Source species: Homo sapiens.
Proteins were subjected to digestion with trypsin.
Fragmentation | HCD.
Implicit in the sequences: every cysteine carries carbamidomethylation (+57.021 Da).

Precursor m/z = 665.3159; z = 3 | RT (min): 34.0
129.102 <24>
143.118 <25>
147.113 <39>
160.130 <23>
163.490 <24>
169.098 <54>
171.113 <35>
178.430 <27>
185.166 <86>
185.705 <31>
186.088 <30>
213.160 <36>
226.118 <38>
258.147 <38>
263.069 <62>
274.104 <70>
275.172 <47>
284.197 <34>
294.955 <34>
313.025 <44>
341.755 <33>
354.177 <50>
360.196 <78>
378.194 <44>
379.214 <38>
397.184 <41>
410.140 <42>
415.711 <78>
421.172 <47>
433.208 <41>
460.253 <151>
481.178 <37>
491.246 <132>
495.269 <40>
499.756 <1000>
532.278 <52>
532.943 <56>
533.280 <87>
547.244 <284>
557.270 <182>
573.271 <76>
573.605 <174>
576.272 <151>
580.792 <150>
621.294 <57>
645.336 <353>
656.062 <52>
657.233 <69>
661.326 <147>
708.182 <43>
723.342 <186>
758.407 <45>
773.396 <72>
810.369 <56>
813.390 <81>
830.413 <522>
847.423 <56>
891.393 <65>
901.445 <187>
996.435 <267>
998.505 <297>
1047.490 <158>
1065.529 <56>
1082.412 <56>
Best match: VIM(+15.99)SEFSADPAGQGQGQQK
Confidence: 0.99
Lower-ranked matches: none
Calculated monoisotopic mass: 1992.9211 Da
Error: +2.4 ppm
Explained intensity: 66%
Protein: Serine/threonine-protein kinase SIK1 (SIK1, P57059)
Protein's organism: Homo sapiens
Order not fixed by the main ion series: V1-I2, S4-E5, G14-Q15, G16-Q17
Assigned peaks: y1 147.113, y2 275.172, y4 460.253, y6 645.336, y7 773.396, y8 830.413, y8++ 415.711, y9 901.445, y10 998.505, y10++ 499.756, y11++ 557.270, y17++ 891.393, b2 213.160, b3 360.196, b5 576.272, b6 723.342, b7 810.369, b9 996.435, y1-H2O 129.102, y2-NH3 258.147, y8-NH3 813.390, y10-NH3++ 491.246, a2 185.166, int(PA) 169.098, int(GQ) 186.088, int(PAG) 226.118, int(SAD) 274.104, int(PAGQ) 354.177, int(FSAD) 421.172